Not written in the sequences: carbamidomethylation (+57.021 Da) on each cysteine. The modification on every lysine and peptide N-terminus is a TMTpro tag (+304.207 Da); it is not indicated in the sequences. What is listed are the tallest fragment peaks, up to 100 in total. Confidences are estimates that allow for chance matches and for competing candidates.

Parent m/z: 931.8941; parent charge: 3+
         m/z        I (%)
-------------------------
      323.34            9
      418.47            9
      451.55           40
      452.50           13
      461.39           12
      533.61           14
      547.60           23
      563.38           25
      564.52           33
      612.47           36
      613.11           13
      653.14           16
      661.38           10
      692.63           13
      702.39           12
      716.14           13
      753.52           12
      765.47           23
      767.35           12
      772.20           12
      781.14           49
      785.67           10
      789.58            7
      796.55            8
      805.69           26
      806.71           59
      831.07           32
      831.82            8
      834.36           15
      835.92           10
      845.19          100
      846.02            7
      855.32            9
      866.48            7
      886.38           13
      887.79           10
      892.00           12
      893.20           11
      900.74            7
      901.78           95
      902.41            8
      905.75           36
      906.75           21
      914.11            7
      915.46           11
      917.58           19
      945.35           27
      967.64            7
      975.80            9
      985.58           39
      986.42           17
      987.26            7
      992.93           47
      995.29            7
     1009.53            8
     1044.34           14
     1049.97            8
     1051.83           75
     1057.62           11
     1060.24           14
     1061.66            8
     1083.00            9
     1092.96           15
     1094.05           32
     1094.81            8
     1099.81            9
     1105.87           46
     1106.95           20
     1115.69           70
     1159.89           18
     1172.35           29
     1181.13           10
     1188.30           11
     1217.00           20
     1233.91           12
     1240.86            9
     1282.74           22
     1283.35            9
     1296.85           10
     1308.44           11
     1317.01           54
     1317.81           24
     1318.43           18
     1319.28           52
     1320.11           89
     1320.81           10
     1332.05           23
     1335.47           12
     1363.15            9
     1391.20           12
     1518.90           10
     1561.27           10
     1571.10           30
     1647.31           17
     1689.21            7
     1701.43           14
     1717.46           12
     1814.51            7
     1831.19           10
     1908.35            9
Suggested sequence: IENKPLQEQLSVNQIK (prob. 0.99)
Modifications: only the fixed ones
Molecular formula: C106[13C]21H216N26[15N]6O36
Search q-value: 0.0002
From protein: Zinc finger E-box-binding homeobox 1 (ZEB1, P37275)
Position in protein: 332-347
Residues the ladder does not order: E2-N3, P5-Q7
What each peak is: 418.47 b1, 451.55 y1, 452.50 y1 iso1, 564.52 y2, 661.38 b3, 692.63 y3, 772.20 b8-H2O^2+, 781.14 b8^2+, 789.58 y4-NH3, 806.71 y4, 845.19 b9^2+, 887.79 y5-H2O, 901.78 b10^2+, 905.75 y5, 906.75 y5 iso1, 945.35 b11^2+, 975.80 y6-NH3, 992.93 y6, 1051.83 b13^2+, 1094.05 b4, 1105.87 y7, 1106.95 y7 iso1, 1115.69 b14^2+, 1172.35 b15^2+, 1233.91 y8, 1363.15 y9, 1561.27 b8, 1689.21 b9

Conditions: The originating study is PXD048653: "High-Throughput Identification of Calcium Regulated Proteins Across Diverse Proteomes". The sample comes from Homo sapiens. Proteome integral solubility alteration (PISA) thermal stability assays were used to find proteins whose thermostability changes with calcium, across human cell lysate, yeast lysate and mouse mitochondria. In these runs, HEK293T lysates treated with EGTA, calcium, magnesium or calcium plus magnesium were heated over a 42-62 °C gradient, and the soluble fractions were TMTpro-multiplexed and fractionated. Recorded for this sample: strain: HEK293T; material: cell lysate, soluble fraction after heating; treatment: thermal gradient 42-62 °C (PISA). Digestion enzyme: trypsin. Fragmentation was carried out by CID, with Orbitrap Eclipse as the instrument. Fragment tolerance: 0.5 m/z.